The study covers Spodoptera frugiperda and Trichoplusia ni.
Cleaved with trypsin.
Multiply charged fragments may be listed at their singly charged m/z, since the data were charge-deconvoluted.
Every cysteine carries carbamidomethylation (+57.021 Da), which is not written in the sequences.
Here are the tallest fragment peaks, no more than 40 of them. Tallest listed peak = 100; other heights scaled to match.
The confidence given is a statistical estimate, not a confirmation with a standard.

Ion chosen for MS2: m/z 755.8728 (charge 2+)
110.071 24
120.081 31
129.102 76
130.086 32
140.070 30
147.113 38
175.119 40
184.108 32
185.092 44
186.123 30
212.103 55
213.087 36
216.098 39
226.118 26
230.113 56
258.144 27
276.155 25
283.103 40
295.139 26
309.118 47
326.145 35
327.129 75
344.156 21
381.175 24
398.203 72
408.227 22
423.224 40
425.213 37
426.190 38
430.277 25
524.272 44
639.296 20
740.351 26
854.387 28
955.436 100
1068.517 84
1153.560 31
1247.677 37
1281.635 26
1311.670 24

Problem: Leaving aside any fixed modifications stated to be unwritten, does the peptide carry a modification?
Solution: No, there is none to report.

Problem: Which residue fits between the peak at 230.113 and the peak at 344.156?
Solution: The peaks are 114.043 apart, matching asparagine (N) with residue mass 114.043.

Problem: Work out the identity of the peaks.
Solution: {"120.081": "F immonium", "129.102": "y1-H2O", "130.086": "y1-NH3", "147.113": "y1", "212.103": "b2-H2O", "213.087": "b2-NH3", "216.098": "TN internal", "230.113": "b2", "258.144": "y2-H2O", "276.155": "y2", "326.145": "b3-H2O", "327.129": "b3-NH3", "344.156": "b3", "423.224": "y3", "425.213": "b4-H2O", "524.272": "y4", "639.296": "y5", "740.351": "y6", "854.387": "y7", "955.436": "y8", "1068.517": "y9", "1281.635": "y11"}

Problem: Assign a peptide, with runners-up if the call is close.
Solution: QTNVITNTDTFEK
Assignment confidence: near certain

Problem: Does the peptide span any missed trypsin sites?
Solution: Zero missed sites.